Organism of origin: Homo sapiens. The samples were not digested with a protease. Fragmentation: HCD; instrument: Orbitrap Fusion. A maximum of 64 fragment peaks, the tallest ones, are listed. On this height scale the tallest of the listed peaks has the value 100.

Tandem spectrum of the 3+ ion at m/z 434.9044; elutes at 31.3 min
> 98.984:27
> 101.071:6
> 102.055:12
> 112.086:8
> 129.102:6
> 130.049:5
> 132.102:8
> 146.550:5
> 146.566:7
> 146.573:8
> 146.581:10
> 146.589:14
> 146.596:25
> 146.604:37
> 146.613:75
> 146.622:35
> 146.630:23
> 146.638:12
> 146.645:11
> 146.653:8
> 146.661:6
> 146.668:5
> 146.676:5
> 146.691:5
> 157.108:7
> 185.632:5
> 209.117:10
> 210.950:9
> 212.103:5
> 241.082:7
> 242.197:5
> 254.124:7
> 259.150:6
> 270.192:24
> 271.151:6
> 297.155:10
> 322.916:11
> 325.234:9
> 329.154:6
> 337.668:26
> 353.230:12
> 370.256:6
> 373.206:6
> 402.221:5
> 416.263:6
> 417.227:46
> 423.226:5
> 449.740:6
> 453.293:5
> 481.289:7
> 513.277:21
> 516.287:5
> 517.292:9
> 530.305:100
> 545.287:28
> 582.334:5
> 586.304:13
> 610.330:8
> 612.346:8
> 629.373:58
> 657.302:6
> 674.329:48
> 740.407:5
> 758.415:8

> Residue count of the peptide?
The peptide is 10 residues long.

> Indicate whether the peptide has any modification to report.
Yes. On the peptide: oxidation on M3.

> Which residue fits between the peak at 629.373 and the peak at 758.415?
Gap: 129.042 | Match: glutamate (E) | Residue mass: 129.043

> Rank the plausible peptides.
RLM[+15.9949]QEVNRQL
Confidence: 99%

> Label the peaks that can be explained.
101.07  imm. Q
102.06  imm. E
112.09  imm. R-NH3
132.10  y1
209.12  b3²⁺
242.20  a2
270.19  b2
271.15  int(NR)
329.15  b5-NH3²⁺
337.67  b5²⁺
353.23  b3-CH4SO
416.26  y3
417.23  b3
481.29  b4-CH4SO
513.28  y4-NH3
517.29  a4
530.31  y4
545.29  b4
586.30  b9²⁺
610.33  b5-CH4SO
612.35  y5-NH3
629.37  y5
657.30  b5-NH3
674.33  b5
740.41  y6-H2O
758.42  y6

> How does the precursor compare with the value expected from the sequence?
Theory gives m/z 434.9031; the error is then +3.0 ppm.